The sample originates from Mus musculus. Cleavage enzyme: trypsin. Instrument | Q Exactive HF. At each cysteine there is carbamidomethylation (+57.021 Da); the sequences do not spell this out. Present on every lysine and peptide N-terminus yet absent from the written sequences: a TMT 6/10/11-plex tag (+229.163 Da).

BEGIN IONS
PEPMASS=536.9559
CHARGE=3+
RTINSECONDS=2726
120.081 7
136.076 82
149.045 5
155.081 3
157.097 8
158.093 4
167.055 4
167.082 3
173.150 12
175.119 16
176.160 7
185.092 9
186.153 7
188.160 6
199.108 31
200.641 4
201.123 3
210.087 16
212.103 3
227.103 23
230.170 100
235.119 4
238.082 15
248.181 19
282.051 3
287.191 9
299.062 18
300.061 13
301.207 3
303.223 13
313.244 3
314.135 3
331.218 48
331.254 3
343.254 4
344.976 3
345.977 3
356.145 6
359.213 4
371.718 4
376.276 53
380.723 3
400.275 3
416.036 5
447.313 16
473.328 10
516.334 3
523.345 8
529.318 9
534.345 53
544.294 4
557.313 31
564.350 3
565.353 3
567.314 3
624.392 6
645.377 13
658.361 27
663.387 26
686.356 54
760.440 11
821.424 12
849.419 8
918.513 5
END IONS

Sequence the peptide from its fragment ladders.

The precursor has m/z 536.9559 and charge 3+, which gives a neutral mass of 1607.846 Da.

y series, C-terminal end first, starting from the mass of water plus a proton (19.018):
y1 376.276: +357.258 = K(+229.16)
y2 447.313: +71.037 = A
y3 534.345: +87.032 = S
y4 663.387: +129.042 = E
y5 760.440: +97.053 = P
Interval from the last y ion to the full peptide (MH+): 848.41 = a gap, not read here

In the b series, reading runs from the N-terminus and begins at a proton (1.007):
b1 331.218: +330.211 = T with the terminal +229.16
b3 557.313: +226.095 = tentatively E + P, order unknown
b4 686.356: +129.043 = E
b5 849.419: +163.063 = Y

Sequence with mass gaps: T[226.095]EYPESAK.

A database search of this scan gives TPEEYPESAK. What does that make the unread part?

PE weighs 226.095, for the gap of 226.095.
Whole peptide: calculated 1607.845 Da, measured 1607.846.

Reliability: confident, 99%
Assignments:
376.276	y1
447.313	y2
534.345	y3
663.387	y4
760.440	y5
380.723	y5^2
331.218	b1
557.313	b3
686.356	b4
849.419	b5
516.334	y3-H2O
645.377	y4-H2O
371.718	y5-H2O^2
303.223	a1
400.275	a2
529.318	a3
658.361	a4
821.424	a5
199.108	int. PE-CO
227.103	int. PE
314.135	int. PES
356.145	int. PEE
136.076	Imm-Y
230.170	intact tag